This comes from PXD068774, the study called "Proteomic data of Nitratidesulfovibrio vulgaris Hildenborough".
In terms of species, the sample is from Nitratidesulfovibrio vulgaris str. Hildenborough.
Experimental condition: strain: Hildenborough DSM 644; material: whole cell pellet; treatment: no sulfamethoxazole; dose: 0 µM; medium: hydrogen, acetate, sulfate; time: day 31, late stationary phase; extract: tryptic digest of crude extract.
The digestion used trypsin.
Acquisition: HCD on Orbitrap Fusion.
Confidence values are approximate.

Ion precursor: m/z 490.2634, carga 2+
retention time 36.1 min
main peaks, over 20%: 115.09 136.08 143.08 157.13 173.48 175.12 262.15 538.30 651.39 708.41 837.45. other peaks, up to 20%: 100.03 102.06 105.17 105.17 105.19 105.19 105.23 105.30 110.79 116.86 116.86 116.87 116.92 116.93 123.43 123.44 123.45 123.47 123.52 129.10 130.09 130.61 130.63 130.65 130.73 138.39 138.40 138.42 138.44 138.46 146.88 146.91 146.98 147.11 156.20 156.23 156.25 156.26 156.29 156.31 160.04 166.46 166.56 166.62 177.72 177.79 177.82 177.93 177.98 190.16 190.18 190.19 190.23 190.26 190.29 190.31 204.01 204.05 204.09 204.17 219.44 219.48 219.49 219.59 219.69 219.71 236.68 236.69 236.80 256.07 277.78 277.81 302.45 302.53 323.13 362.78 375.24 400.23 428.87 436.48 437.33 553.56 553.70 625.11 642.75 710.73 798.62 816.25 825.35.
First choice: AAEGLYLSR
Conf.: very high
Mass error: -1.2 ppm
Intensity explained: 38%
Bonds covered: 7 of 8
Organism: Nitratidesulfovibrio vulgaris
Neutral mass: 978.512 Da
Marked peaks: 102.06: imm. E | 115.09: a2 | 136.08: imm. Y | 143.08: b2 | 175.12: y1 | 262.15: y2 | 375.24: y3 | 538.30: y4 | 651.39: y5 | 708.41: y6 | 837.45: y7